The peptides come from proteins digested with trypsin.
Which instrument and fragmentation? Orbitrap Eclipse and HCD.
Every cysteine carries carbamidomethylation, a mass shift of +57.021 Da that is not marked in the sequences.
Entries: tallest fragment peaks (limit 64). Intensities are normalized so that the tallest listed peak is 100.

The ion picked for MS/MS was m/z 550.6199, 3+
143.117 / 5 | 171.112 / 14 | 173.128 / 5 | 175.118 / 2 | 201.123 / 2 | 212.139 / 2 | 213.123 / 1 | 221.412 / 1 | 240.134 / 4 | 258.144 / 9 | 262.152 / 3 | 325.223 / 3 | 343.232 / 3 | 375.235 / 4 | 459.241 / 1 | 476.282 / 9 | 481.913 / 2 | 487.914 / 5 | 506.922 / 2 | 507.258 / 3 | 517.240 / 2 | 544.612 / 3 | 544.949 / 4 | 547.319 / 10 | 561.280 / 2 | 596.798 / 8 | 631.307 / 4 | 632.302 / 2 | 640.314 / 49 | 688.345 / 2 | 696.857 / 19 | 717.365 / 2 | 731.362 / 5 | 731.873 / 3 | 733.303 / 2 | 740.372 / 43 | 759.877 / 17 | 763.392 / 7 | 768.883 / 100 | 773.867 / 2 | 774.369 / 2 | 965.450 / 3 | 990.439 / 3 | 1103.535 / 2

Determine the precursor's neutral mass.
1648.838 Da, found by subtracting 1.00728 from the m/z and multiplying the difference by 3.

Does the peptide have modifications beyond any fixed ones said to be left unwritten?
No, there is none to report.

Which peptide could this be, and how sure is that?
{"LGSLSARSDSEATISR": 0.99}

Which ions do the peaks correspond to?
768.88 [y15++], 640.31 [y12++], 740.37 [y14++], 696.86 [y13++], 759.88 [y15-H2O++], 171.11 [b2], 547.32 [y5], 476.28 [y4], 258.14 [b3], 596.80 [y11++], 763.39 [y7], 143.12 [a2], 173.13 [SL-CO internal], 731.36 [y14-H2O++], 375.24 [y3], 631.31 [y12-H2O++], 240.13 [b3-H2O], 544.95 [prec-NH3+++], 544.61 [prec-H2O+++], 965.45 [y9], 262.15 [y2], 201.12 [SL internal], 175.12 [y1], 688.35 [y13-NH3++], 561.28 [y10++], 1103.54 [b11]